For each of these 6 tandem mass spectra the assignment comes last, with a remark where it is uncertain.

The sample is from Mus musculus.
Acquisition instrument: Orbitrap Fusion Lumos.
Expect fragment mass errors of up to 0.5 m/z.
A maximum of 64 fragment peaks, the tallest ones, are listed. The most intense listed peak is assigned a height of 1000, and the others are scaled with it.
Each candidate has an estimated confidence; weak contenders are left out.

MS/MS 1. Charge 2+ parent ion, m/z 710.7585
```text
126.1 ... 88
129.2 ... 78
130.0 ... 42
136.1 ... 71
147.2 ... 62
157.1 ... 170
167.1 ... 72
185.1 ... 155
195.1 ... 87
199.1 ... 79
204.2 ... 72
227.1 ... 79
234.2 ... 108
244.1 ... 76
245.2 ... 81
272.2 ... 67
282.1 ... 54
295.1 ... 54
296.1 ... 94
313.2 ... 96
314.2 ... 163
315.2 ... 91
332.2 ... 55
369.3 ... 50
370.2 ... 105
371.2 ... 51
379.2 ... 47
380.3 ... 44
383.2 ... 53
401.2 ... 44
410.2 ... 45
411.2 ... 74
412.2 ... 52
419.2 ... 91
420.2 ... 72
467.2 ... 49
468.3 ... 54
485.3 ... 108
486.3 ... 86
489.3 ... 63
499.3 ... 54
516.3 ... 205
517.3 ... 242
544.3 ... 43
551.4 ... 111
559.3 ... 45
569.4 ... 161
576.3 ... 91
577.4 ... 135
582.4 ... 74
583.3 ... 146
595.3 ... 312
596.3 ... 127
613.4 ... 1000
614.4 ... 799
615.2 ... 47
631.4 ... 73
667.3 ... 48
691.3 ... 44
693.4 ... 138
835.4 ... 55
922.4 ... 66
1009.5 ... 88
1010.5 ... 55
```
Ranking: {"SPESSGSDSAS[+79.9663]DSK": "80%", "SPESSGSDS[+79.9663]ASDSK": "10%"}
Fragment ions, taking the likeliest candidate:
ion	m/z
y1-H2O	129.2
y1	147.2
a2	157.1
b2-H2O	167.1
b2	185.1
y2	234.2
b3-H2O	296.1
b3	314.2
y3-NH3	332.2
b4-H2O	383.2
b4	401.2
y9++	467.2
y5-H3PO4	489.3
y4-NH3	499.3
y4	516.3
a6	517.3
y6-H3PO4	576.3
y13++	667.3
y7-H3PO4	691.3
y9-H3PO4	835.4
y10-H3PO4	922.4
y11-H3PO4	1009.5
y11-H3PO4 13C	1010.5

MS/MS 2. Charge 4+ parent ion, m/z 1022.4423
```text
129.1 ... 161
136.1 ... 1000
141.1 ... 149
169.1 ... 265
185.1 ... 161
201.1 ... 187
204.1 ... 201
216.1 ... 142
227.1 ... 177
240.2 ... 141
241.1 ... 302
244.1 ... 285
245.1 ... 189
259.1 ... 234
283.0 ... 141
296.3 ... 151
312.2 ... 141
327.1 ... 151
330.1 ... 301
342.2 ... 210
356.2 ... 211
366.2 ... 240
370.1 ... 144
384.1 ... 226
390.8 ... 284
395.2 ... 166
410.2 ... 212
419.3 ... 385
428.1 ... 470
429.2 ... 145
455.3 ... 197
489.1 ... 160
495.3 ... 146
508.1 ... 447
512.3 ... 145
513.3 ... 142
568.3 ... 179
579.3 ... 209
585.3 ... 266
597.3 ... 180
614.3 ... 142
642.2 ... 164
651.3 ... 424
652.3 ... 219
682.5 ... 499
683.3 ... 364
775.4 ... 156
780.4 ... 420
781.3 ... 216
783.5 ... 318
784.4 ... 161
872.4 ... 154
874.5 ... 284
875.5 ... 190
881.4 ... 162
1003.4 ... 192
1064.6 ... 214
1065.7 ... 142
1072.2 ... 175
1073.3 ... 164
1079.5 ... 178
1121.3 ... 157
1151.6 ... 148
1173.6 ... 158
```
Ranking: unassigned

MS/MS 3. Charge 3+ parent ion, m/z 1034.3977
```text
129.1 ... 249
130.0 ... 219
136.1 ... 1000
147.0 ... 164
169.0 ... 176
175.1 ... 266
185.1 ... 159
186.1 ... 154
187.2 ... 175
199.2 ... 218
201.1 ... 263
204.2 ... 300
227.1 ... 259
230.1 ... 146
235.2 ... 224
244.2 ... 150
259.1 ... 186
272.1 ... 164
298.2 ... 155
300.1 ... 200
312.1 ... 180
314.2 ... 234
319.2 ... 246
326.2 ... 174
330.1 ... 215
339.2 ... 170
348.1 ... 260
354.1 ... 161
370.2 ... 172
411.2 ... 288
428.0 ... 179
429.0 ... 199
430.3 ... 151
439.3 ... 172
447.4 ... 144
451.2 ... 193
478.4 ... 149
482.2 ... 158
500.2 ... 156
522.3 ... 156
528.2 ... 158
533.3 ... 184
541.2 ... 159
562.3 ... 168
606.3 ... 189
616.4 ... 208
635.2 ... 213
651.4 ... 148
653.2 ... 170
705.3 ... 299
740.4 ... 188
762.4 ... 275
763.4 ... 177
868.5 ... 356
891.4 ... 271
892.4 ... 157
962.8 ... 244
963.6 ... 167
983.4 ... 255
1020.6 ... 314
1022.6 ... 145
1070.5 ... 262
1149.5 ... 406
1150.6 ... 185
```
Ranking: no confident match

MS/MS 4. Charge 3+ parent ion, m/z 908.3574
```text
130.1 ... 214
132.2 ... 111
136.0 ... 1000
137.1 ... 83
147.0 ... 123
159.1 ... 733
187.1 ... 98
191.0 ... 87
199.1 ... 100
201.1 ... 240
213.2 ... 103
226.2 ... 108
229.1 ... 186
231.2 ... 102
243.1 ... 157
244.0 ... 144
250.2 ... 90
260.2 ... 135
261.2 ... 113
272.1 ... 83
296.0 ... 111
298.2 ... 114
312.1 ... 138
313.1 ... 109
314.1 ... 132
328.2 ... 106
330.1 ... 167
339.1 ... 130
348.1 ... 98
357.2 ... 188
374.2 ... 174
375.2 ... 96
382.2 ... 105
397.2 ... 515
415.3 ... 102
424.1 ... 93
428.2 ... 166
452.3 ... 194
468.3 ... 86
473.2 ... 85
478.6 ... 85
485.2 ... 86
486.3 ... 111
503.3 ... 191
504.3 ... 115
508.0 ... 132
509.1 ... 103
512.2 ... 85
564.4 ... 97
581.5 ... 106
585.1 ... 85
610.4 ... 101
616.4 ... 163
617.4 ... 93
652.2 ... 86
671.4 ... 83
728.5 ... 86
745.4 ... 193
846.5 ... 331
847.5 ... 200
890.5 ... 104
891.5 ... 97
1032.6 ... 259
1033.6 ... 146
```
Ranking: not identified

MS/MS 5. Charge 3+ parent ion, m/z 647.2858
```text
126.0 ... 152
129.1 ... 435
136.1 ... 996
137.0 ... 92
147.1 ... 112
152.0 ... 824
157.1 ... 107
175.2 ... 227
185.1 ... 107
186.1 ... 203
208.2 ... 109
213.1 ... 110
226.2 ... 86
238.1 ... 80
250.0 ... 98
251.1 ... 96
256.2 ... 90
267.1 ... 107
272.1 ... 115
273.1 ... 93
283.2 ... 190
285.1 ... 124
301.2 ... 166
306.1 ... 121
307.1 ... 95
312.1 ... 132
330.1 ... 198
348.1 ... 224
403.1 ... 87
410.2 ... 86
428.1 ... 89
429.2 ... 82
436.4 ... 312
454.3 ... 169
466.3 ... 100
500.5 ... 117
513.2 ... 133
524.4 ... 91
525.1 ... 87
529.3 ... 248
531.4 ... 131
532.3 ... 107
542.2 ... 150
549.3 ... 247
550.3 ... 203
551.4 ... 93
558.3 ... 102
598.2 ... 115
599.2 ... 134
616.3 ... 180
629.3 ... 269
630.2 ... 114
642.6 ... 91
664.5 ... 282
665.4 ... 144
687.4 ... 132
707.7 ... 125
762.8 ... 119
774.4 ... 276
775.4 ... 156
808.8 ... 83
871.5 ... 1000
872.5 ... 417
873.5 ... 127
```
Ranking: {"SGS[+79.9663]SQELDGKPSASPQER": "45%", "S[+79.9663]GSSQELDGKPSASPQER": "25%", "SGSS[+79.9663]QELDGKPSASPQER": "25%"}
Fragment ions, taking the likeliest candidate:
ion	m/z
y1	175.2
b4-H3PO4	301.2
b3	312.1
y8++	436.4
y9++	500.5
y4	529.3
b6-H3PO4	558.3
y5	616.3
y6	687.4
y13++	707.7
y7	774.4
y7 13C	775.4
y8	871.5
y8 13C	872.5

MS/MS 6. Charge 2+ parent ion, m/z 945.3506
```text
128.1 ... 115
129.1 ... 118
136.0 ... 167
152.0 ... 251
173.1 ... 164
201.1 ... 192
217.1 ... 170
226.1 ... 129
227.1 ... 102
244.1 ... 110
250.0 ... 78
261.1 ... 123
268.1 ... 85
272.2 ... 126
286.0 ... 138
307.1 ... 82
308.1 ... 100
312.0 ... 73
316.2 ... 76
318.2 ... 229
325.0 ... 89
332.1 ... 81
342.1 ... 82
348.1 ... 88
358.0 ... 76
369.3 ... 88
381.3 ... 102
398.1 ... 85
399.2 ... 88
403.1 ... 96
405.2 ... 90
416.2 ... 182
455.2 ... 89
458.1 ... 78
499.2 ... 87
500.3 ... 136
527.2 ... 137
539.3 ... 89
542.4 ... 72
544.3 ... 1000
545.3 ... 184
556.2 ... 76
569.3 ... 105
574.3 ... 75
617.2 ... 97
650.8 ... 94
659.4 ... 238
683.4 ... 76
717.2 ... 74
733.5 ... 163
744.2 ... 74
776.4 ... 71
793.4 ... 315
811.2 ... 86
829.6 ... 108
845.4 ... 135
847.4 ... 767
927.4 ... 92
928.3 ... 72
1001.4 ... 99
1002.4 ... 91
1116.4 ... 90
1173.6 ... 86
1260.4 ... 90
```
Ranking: {"VTDSESGDS[+79.9663]SGEDPEGNK": "45%", "VTDSESGDSS[+79.9663]GEDPEGNK": "45%", "VTDSES[+79.9663]GDSSGEDPEGNK": "10%"}
Fragment ions, taking the likeliest candidate:
ion	m/z
y1-H2O	129.1
a2	173.1
b2	201.1
y2-NH3	244.1
y2	261.1
b3	316.2
y3	318.2
b4	403.1
y5-NH3	527.2
y5	544.3
y5 13C	545.3
y6	659.4
y14++	744.2
y8	845.4
y10-H3PO4	1001.4
y11-H3PO4	1116.4
y12-H3PO4	1173.6
y13-H3PO4	1260.4